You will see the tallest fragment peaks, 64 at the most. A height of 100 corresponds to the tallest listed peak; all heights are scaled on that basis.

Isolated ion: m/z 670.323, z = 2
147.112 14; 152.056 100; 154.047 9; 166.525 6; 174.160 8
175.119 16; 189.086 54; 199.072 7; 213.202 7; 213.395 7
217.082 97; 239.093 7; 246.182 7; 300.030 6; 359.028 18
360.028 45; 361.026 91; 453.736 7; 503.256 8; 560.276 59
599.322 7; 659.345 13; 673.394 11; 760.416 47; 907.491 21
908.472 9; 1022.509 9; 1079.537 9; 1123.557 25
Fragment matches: 217.082 b2, 189.086 a2, 760.416 y7, 1123.557 y10, 907.491 y8, 147.112 y1, 673.394 y6, 1022.509 y9, 503.256 y9-NH3++, 246.182 y2, 199.072 b2-H2O
Sequence: SETDFSADQLVK (high)
Modifications: none
Chemical formula: C57H90N14O23
Theoretical neutral mass: 1338.6303 Da
Share of listed intensity explained: 41%
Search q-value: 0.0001
From protein: PIN domain-containing protein (smg-6, Q9BL68)
Taxon: Caenorhabditis elegans

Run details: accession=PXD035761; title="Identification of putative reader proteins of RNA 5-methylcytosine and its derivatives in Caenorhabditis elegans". Source organism: Caenorhabditis elegans. Sample details: material: whole worm lysate, RNA bait pulldown; time: gravid adult; medium: NGM plates with E. coli HB101. Digestion was done with trypsin. The instrument used was Q Exactive. Where isotope peaks gave a fragment's charge, it was converted to its singly charged m/z.